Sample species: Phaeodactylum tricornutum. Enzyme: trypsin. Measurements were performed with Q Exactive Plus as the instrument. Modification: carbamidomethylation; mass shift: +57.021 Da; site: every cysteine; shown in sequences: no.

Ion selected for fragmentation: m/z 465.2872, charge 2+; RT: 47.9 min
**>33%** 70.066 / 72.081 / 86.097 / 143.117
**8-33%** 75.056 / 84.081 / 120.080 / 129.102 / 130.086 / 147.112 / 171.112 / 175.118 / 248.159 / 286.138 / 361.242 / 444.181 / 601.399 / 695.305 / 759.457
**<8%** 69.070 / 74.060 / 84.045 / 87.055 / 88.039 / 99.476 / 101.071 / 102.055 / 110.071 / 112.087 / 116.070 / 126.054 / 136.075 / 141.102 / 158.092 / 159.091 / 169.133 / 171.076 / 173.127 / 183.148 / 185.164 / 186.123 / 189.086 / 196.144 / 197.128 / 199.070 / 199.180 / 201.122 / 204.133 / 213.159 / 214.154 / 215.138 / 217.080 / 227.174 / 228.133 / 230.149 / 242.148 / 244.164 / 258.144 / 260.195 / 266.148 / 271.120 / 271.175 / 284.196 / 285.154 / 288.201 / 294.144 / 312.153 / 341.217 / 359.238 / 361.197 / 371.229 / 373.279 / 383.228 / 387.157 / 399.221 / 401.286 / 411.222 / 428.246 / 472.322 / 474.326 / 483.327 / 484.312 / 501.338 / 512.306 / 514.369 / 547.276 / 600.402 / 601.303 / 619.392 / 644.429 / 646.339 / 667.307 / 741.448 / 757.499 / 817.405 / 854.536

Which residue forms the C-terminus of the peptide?
Lysine, written K.

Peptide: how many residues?
9 residues.

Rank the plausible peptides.
GIDGLILTK (prob. 0.99)

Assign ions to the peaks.
86.097  imm(L/I)
143.117  a2
147.112  y1
286.138  b3
171.112  b2
129.102  y1-H2O
84.081  imm(K-NH3)
759.457  y7
361.242  y3
130.086  y1-NH3
248.159  y2
399.221  int(IDGL)
644.429  y6
227.174  int(LI)
199.180  int(LI-CO)
284.196  int(GLI)
474.326  y4
854.536  y8-H2O
197.128  int(LT-H2O)
230.149  y2-H2O
258.144  a3
74.060  imm(T)
371.229  y7-H2O++
215.138  int(LT)
88.039  imm(D)
741.448  y7-H2O
Looks chimeric with: RDDGPPGVSLLIR, charge 3, m/z 465.60; its peaks: y1 175.118, y2 288.201, b3 387.157, y3 401.286, b4 444.181, y4 514.369, y5 601.399, b7 695.305